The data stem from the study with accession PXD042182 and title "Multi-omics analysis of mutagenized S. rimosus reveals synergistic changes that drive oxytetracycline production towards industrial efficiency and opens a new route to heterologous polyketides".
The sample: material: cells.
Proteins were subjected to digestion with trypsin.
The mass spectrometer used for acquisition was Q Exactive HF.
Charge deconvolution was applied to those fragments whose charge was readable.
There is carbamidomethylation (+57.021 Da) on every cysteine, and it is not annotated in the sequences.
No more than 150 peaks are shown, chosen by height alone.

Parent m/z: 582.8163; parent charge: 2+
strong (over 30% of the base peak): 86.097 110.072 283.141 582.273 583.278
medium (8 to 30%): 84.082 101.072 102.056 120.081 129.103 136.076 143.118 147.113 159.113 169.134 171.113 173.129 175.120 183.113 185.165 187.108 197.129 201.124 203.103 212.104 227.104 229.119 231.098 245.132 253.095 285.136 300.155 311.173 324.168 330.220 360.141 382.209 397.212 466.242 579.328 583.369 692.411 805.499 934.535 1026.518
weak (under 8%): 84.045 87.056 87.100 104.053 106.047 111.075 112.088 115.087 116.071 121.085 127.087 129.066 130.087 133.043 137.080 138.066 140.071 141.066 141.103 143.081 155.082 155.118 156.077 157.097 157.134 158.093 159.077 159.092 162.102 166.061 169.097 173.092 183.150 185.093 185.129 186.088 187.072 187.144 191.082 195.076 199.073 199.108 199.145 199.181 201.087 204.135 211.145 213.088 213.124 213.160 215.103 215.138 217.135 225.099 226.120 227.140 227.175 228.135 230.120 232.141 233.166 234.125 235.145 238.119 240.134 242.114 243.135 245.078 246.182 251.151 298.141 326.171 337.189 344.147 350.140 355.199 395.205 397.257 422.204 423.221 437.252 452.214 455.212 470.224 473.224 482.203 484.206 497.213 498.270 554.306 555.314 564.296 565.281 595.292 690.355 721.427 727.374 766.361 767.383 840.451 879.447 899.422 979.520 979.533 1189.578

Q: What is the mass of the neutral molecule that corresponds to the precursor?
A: 1163.618 Da, from (m/z − 1.00728) × 2.

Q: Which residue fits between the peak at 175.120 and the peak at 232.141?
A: The match is glycine (G): gap 57.021, residue mass 57.021.

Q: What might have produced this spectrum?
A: {"TEELLLAYGR": "99%"}

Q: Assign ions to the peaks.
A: y1 175.120; y2 232.141; y3 395.205; y4 466.242; y5 579.328; y6 692.411; y7 805.499; y8 934.535; b2 231.098; b3 360.141; b4 473.224; y1-NH3 158.093; b2-H2O 213.088; b4-H2O 455.212; a2 203.103; immonium E-H2O 84.045; immonium L/I 86.097; immonium E 102.056; immonium R-NH3 112.088; immonium Y 136.076; immonium L/I iso1 87.100; immonium Y iso1 137.080

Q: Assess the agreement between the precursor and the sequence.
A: Compared with the calculated m/z (582.8166), the error amounts to -0.5 ppm.

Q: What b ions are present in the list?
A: b2, b3 and b4.

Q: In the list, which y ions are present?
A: y1, y2, y3, y4, y5, y6, y7 and y8.

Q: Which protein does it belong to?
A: Valine dehydrogenase (vdh5, A0ABY3Z313), residues 106 to 115.